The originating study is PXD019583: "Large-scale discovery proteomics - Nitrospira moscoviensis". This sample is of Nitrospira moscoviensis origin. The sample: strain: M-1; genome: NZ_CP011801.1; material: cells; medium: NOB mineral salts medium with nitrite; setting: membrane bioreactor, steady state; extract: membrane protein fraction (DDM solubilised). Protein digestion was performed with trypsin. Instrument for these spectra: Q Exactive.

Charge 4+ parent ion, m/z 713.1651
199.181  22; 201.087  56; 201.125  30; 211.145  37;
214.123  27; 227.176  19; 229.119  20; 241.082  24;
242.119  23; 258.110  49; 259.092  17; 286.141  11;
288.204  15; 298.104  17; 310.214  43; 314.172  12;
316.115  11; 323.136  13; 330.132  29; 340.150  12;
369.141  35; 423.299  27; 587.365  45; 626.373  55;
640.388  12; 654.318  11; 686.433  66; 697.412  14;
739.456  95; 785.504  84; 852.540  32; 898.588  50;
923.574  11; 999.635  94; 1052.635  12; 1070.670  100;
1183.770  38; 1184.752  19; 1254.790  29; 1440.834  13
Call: MGKPLVIIAEEVEGEALATLVVNK[Carbamidomethyl]LR 75%; anything else 25%
What each peak is: 1070.670 y9, 739.456 b7, 999.635 y8, 785.504 y6, 686.433 y5, 201.087 int. AE, 626.373 b6, 898.588 y7, 258.110 int. GEA, 587.365 y4, 310.214 int. PLV, 1183.770 y10, 211.145 int. PL, 852.540 b8, 201.125 int. EV-CO, 1254.790 y11, 330.132 int. AEE, 423.299 int. PLVI, 241.082 int. EE-H2O, 199.181 int. II-CO, 229.119 int. EV, 227.176 int. II, 259.092 int. EE, 298.104 int. EGE-H2O, 288.204 y2, 1052.635 b10, 314.172 int. IAE, 316.115 int. EGE, 923.574 b9, 286.141 int. VEG